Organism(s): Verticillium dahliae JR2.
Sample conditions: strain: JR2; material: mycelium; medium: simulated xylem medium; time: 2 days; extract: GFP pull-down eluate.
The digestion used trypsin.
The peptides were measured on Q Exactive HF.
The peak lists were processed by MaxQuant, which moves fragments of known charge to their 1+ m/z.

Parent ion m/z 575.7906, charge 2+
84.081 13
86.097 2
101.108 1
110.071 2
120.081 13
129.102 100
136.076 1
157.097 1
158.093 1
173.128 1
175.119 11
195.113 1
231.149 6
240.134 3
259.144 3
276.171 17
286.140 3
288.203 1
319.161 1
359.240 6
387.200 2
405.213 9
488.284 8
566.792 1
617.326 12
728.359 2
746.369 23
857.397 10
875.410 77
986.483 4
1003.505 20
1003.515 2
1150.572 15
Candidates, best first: {"FKEEEEALR": "secure"}
Mass error: +0.0 ppm; Intensity explained: 67%; Bonds covered: 8 of 8; Species: Verticillium dahliae; Residues the ladder does not order: none
Annotated peaks: {"y7": 875.410, "y6": 746.369, "y8": 1003.505, "b2": 276.171, "prec": 1150.572, "Imm-F": 120.081, "Imm-K-NH3": 84.081, "y5": 617.326, "y1": 175.119, "y7-H2O": 857.397, "b3": 405.213, "y4": 488.284, "y3": 359.240, "y8-NH3": 986.483, "b2-NH3": 259.144, "Imm-L/I": 86.097, "y6-H2O": 728.359, "b3-H2O": 387.200, "y2": 288.203, "y1-NH3": 158.093, "Imm-K": 101.108}